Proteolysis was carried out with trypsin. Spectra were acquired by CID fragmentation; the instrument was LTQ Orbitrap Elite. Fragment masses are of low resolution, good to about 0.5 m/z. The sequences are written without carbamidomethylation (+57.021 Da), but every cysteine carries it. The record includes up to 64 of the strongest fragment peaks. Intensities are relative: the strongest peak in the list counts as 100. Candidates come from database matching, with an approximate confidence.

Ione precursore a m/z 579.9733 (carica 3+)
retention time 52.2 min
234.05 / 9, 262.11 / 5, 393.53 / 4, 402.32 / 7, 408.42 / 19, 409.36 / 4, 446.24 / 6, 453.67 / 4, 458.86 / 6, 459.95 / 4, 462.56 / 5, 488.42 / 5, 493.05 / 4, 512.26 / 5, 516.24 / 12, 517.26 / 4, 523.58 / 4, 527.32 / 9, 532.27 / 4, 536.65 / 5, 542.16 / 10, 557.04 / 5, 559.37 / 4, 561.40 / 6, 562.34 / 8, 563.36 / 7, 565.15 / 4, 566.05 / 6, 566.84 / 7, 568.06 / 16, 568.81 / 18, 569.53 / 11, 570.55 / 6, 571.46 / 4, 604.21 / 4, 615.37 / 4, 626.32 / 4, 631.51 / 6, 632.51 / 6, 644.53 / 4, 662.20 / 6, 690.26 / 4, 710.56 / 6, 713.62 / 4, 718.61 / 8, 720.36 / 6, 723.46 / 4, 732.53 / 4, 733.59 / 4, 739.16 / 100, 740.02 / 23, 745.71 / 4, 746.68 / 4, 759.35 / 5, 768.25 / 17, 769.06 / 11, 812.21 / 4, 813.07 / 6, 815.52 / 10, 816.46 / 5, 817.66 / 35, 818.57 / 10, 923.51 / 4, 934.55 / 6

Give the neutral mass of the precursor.
The value is 1736.898 Da, the product of (m/z − 1.00728) and 3.

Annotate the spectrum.
739.16  y_13(2+)
408.42  y_7(2+)
815.52  y_7
542.16  y_14(3+)
234.05  a_2
718.61  y_6
458.86  y_8(2+)
710.56  y_12(2+)
816.46  y_7 M+1
262.11  b_2
626.32  b_5
532.27  y_5
923.51  b_8
723.46  b_6

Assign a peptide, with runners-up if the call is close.
NFGK(+42.01)HPVTPWGVQTK
P(correct): 0.99

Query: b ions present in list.
b2, b5, b6 and b8.